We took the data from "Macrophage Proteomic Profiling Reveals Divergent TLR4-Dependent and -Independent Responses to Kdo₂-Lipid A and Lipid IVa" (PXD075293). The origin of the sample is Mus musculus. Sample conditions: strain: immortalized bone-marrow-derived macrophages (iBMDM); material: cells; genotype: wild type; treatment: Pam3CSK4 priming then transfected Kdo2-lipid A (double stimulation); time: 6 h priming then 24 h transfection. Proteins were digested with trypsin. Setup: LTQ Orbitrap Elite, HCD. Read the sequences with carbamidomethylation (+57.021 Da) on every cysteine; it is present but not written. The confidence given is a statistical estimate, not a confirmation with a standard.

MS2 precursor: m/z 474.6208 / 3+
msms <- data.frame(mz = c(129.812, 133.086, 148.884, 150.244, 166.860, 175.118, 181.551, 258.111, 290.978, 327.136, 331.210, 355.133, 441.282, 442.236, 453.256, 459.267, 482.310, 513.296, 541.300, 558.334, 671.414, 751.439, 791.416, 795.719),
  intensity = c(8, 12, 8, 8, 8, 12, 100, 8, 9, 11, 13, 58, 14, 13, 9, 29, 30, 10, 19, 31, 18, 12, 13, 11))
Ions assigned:
175.118  y1 +R
331.210  y3 +GV
459.267  y4 +Q
558.334  y5 +V
671.414  y6 +L
441.282  y8^2 +PL
541.300  b5
751.439  b7 +PL
442.236  y4-17
Shortlist:
1) VAEQIPLLVQGVR (confidence 0.99)
Modified residues: none
Chemical formula: C64H112N18O18
Calculated mass: 1420.8402 Da
Share of listed intensity explained: 35%
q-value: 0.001
From protein: Talin-1 (Tln1, P26039)
Protein positions: 959-971
Species: Mus musculus
Measured neutral mass: 1420.841 Da
Order not fixed by the main ion series: V1-I5, P6-L7, G11-V12